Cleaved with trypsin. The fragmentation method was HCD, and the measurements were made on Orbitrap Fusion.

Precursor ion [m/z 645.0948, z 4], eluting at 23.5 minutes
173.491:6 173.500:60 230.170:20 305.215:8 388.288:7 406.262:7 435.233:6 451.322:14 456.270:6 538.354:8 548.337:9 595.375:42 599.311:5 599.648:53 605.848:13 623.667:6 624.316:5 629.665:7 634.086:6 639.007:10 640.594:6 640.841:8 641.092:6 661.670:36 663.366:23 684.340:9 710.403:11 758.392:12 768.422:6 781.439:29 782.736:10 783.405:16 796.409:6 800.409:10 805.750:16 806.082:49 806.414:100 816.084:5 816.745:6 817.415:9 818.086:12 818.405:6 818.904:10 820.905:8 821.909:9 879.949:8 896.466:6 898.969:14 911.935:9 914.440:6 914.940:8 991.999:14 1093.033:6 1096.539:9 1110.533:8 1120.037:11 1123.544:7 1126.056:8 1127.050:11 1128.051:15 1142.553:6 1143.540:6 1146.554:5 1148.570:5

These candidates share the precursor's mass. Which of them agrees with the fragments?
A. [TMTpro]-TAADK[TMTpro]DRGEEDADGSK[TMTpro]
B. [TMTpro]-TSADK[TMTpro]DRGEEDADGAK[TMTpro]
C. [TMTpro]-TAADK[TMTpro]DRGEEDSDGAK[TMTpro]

Choose A, [TMTpro]-TAADK[TMTpro]DRGEEDADGSK[TMTpro]. Matched fragment ions of the b and y series: 17 for A, 2 for B and 12 for C.

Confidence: confident, 99%
Fragment ions: {"305.215": "intact tag", "406.262": "b1", "451.322": "y1", "456.270": "b7+++", "538.354": "y2", "548.337": "b3", "595.375": "y3", "599.648": "b11+++", "605.848": "b6++", "639.007": "y12+++", "640.594": "p-H2O++++", "640.841": "p-NH3++++", "641.092": "p-NH3++++ isotope", "661.670": "b13+++", "663.366": "b4", "684.340": "y10++", "710.403": "y4", "768.422": "b9-NH3++", "781.439": "y5", "896.466": "y6", "898.969": "b11++", "991.999": "b13++"}